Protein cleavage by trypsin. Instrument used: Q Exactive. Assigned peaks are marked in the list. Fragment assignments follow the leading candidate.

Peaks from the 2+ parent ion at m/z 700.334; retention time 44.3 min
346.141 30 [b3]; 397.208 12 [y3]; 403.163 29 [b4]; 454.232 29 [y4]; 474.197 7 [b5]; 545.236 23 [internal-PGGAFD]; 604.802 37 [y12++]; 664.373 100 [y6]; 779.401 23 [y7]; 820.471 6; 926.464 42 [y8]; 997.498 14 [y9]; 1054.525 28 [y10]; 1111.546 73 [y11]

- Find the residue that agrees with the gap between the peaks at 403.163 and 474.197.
  The step is 71.034; alanine (A) has residue mass 71.037 and matches it.

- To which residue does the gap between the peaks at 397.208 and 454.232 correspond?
  The gap is 57.024, which matches glycine (G), residue mass 57.021.

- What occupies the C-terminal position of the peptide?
  K (lysine).

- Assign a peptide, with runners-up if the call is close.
  [Formyl]-YPGGAFDPLGYSK
Estimated confidence: 90%

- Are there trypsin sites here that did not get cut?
  The peptide contains none.